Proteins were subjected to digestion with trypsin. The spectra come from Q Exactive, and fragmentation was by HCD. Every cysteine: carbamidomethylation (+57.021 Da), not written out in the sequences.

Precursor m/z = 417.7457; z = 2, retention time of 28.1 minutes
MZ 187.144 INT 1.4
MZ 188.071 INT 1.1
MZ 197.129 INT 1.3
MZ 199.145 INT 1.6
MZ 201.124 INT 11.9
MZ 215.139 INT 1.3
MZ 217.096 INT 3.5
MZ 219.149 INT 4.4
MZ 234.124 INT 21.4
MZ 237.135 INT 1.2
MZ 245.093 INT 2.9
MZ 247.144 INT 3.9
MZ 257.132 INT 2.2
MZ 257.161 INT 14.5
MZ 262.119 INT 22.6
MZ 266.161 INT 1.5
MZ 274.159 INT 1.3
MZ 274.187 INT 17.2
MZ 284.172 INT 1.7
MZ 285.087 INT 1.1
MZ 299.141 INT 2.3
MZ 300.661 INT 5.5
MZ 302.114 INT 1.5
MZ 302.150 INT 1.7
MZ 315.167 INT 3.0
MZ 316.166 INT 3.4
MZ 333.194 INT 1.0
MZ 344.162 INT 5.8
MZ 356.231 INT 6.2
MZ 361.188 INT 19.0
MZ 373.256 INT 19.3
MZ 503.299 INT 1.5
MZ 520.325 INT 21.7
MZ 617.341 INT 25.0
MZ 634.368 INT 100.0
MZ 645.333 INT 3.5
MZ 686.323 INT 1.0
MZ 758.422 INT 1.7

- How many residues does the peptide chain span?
  Length: 7 residues.

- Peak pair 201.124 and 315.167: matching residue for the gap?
  Measured gap 114.043 versus residue mass 114.043: a match to asparagine (N).

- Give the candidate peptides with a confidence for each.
  SINFVVR
ID confidence: 0.95
Other possibilities: -

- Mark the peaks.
  internal-VV: 199.145
b2: 201.124
internal-FV-CO: 219.149
internal-NF-CO: 234.124
internal-FV: 247.144
y2-NH3: 257.161
internal-NF: 262.119
y2: 274.187
b3: 315.167
y3-NH3: 356.231
internal-NFV: 361.188
y3: 373.256
y4-NH3: 503.299
y4: 520.325
y5-NH3: 617.341
y5: 634.368

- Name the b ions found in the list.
  b2 and b3.

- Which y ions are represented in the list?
  y2, y3, y4 and y5.